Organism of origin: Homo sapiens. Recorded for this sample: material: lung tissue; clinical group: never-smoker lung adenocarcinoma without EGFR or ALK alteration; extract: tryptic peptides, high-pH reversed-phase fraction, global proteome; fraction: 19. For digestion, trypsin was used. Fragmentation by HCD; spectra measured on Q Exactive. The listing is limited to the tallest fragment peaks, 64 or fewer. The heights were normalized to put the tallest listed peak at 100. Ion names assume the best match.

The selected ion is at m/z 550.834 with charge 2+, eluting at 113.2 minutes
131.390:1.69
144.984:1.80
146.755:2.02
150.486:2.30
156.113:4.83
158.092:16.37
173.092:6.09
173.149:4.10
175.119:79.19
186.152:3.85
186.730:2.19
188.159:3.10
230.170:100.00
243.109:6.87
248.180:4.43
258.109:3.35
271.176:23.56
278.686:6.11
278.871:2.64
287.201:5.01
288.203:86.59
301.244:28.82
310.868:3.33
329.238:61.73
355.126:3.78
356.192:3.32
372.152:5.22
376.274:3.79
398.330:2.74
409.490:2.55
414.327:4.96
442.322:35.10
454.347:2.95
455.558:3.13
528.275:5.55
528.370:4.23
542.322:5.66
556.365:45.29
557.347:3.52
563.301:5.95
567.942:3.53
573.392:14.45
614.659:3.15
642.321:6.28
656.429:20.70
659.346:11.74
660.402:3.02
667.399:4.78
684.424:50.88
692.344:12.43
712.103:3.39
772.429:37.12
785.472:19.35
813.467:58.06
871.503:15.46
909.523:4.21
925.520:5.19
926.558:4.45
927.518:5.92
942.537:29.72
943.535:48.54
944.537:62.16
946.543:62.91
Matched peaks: {"y1 +R": 175.119, "y2 +L": 288.203, "y5 +NQE": 659.346, "y6 +L": 772.429, "b1 +(+229.16)-V": 329.238, "b2 +L": 442.322, "b3 +N": 556.365, "b4 +Q": 684.424, "b5 +E": 813.467, "b6 +L": 926.558, "y1-NH3": 158.092, "y2-NH3": 271.176, "y4-NH3": 528.275, "y5-NH3": 642.321, "b4-NH3": 667.399, "b6-NH3": 909.523, "a1": 301.244, "a2": 414.327, "a3": 528.370, "a4": 656.429, "a5": 785.472, "parent-NH3++": 542.322, "int. NQ": 243.109, "int. QE": 258.109, "int. LNQ": 356.192, "int. NQE": 372.152, "cleaved tag": 230.170}
Candidates:
1. (+229.16)-VLNQELR, near certain
Intensity explained: 68% | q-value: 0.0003